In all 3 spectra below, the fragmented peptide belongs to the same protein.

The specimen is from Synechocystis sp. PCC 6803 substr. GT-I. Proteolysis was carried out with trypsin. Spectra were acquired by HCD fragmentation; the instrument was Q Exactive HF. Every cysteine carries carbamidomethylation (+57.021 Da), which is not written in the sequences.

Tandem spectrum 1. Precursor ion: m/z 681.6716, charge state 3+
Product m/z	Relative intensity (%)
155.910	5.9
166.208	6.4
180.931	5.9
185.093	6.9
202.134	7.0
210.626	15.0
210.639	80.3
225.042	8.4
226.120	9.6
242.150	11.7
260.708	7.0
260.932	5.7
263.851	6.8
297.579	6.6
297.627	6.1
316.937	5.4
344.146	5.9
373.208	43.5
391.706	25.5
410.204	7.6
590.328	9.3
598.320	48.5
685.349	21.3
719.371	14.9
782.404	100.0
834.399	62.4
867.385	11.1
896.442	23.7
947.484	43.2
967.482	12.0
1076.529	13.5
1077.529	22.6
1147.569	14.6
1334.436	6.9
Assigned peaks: y7 at 782.404 | b7 at 834.399 | y5 at 598.320 | y3 at 373.208 | b8 at 947.484 | y7^2+ at 391.706 | y8 at 896.442 | y6 at 685.349 | b6 at 719.371 | b10 at 1147.569 | b9 at 1076.529 | y9 at 967.482 | int. PQ at 226.120 | b5 at 590.328 | int. PSPQ at 410.204 | int. PS at 185.093 | int. VED at 344.146
What it could be:
  KAQYVEDIEANPSPQPEK: 0.99

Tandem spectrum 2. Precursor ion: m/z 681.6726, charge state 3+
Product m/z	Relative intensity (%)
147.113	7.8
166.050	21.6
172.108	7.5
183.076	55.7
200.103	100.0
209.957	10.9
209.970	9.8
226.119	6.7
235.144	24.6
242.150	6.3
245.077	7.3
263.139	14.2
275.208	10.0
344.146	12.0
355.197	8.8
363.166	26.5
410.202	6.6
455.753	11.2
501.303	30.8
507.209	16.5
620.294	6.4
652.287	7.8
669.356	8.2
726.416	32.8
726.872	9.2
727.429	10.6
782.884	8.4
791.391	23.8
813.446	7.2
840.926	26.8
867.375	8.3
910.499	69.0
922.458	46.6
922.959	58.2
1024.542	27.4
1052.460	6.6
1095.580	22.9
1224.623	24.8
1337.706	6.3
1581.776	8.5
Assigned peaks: b2 at 200.103 | y8 at 910.499 | y16^2+ iso1 at 922.959 | b2-NH3 at 183.076 | y16^2+ at 922.458 | y6 at 726.416 | y4 at 501.303 | y9 at 1024.542 | y15^2+ at 840.926 | b3 at 363.166 | y11 at 1224.623 | int. YV-CO at 235.144 | y14^2+ at 791.391 | y10 at 1095.580 | int. YVED at 507.209 | int. YV at 263.139 | int. VED at 344.146 | y8^2+ at 455.753 | y2 at 275.208 | y13^2+ at 726.872 | y6-NH3^2+ at 355.197 | y14 at 1581.776 | y14-NH3^2+ at 782.884 | y12^2+ at 669.356 | y1 at 147.113 | a2 at 172.108 | int. ED at 245.077 | y7 at 813.446 | int. PQ at 226.119 | int. PSPQ at 410.202 | y12 at 1337.706 | y4-H2O^2+ at 242.150
What it could be:
  AQYVEDIEANPSPQPEKK: 0.99

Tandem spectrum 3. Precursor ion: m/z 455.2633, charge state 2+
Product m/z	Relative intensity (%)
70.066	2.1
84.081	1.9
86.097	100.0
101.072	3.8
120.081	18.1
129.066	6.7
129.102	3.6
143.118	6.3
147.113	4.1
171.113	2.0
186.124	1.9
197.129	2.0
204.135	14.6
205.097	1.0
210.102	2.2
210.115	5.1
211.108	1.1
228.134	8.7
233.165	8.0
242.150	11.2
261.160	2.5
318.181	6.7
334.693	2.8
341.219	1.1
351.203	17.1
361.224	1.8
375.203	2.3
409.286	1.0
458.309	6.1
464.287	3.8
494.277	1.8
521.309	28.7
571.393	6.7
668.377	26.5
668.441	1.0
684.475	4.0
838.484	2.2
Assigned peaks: immonium L/I at 86.097 | y5 at 521.309 | y6 at 668.377 | immonium F at 120.081 | y3 at 351.203 | y2 at 204.135 | b3 at 242.150 | b2 at 129.066 | int. GLF at 318.181 | int. GL-CO at 143.118 | y1 at 147.113 | a2 at 101.072 | y4 at 464.287 | y1-H2O at 129.102 | y6^2+ at 334.693 | y5^2+ at 261.160 | int. GLFG at 375.203 | y8 at 838.484 | int. GL at 171.113 | y2-H2O at 186.124 | immonium K-NH3 at 84.081 | int. FG at 205.097
What it could be:
  AGLFGLFGK: 0.99

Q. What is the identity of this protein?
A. Sll1911 protein (sll1911, P73253).

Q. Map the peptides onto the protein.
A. AGLFGLFGK (2-10), KAQYVEDIEANPSPQPEK (11-28), AQYVEDIEANPSPQPEKK (12-29).

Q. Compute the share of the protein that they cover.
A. 28 of 128 residues covered (22%).